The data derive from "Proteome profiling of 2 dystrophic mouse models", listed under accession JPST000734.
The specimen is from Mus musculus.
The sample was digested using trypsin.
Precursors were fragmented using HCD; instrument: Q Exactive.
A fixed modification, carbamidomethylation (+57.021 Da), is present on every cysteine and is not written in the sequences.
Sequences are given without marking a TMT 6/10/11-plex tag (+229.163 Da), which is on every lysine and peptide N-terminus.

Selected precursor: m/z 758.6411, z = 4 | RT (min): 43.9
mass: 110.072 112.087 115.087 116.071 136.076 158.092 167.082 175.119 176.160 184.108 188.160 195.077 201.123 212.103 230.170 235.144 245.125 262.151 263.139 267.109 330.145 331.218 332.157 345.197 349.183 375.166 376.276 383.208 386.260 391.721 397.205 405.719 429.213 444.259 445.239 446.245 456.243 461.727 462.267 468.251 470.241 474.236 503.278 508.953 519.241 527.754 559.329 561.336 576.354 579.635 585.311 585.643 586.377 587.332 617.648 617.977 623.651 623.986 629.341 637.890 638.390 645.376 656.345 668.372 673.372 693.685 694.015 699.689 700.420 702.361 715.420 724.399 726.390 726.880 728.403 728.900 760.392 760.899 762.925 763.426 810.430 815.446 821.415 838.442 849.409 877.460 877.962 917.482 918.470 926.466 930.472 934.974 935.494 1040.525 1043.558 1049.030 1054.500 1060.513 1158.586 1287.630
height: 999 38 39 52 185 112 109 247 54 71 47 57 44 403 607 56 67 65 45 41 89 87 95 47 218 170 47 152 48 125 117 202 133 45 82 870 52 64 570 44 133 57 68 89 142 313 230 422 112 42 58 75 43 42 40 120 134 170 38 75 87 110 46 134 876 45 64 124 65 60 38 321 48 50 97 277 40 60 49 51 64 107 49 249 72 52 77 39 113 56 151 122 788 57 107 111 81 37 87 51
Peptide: TDLNHEN[Deamidated]LKGGDDLDPNYVLSSR
Probability correct: 99%
Next best: n/a
Mods: deamidation on N7; Formula: C124[13C]8H209N33[15N]2O46; Calculated monoisotopic mass: 3030.5300 Da; Backbone bonds with an ion: 18 of 22; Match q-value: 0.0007; Residues whose order the peaks leave open: L8-K9, G10-D12, L14-D15
Labelled peaks: 110.072 = imm(H), 112.087 = imm(R-NH3), 136.076 = imm(Y), 158.092 = y1-NH3, 175.119 = y1, 184.108 = int. PN-CO, 201.123 = int. LS, 212.103 = int. PN, 230.170 = cleaved tag, 235.144 = int. YV-CO, 245.125 = y2-NH3, 262.151 = y2, 263.139 = int. YV, 267.109 = int. HE, 331.218 = b1, 332.157 = y3-NH3, 349.183 = y3, 375.166 = int. PNY, 397.205 = b5-NH3^2, 405.719 = b5^2, 444.259 = y4-H2O, 445.239 = y4-NH3, 446.245 = b2, 461.727 = b6-NH3^2, 462.267 = y4, 468.251 = y8^2, 470.241 = b6^2, 474.236 = int. PNYV, 508.953 = b9^3, 519.241 = b7-NH3^2, 527.754 = b7^2, 559.329 = b3, 561.336 = y5, 585.311 = b12^3, 585.643 = b12^3+i, 586.377 = int. N[Deamidated]LK, 587.332 = int. KGGD, 623.651 = b13^3, 623.986 = b13^3+i, 645.376 = a4, 656.345 = b4-NH3, 673.372 = b4, 699.689 = b15^3, 715.420 = int. EN[Deamidated]LK, 724.399 = y6, 762.925 = b9^2, 763.426 = b9^2+i, 810.430 = b5, 821.415 = y7-NH3, 838.442 = y7, 877.460 = b12^2, 877.962 = b12^2+i, 917.482 = y8-H2O, 918.470 = y8-NH3, 926.466 = b13-NH3^2, 934.974 = b13^2, 935.494 = y8, 1040.525 = b15-NH3^2, 1049.030 = b15^2, 1054.500 = b7